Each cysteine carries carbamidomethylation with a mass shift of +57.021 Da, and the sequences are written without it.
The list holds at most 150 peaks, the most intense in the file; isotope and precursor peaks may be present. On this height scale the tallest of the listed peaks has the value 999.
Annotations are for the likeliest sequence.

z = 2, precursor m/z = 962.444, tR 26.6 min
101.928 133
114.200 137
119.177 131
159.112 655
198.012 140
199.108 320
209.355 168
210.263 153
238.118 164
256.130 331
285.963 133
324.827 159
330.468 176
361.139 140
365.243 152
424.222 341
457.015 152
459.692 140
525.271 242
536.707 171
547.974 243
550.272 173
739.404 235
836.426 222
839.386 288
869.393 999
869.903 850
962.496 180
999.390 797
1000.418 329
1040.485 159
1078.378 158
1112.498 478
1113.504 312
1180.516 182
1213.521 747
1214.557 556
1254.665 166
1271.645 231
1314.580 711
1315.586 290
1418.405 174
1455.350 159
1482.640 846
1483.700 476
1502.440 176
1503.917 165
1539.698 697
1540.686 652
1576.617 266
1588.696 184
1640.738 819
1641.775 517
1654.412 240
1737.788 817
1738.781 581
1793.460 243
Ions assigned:
m/z 550.27: y4
m/z 999.39: y8
m/z 1112.50: y9
m/z 1213.52: y10
m/z 1314.58: y11
m/z 1482.64: y13
m/z 1539.70: y14
m/z 1640.74: y15
m/z 1737.79: y16
m/z 869.39: y16++
m/z 424.22: b5-H2O
m/z 159.11: a2
m/z 199.11: int PT
m/z 238.12: int PTG-H2O
m/z 256.13: int PTG
m/z 1113.50: y9 13C
m/z 1315.59: y11 13C
m/z 1738.78: y16 13C
Sequence: SVPTGPATTICSSDKSCR - 0.99
PTMs: only the fixed ones; Elemental formula: C76H130N24O30S2; Calculated mass: 1922.8826 Da; Share of listed intensity explained: 52%; Stretches of unproven order: S1-V2, P6-A7, C11-D14, K15-R18

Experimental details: Sample: Homo sapiens. The technique used to fragment the peptides was HCD.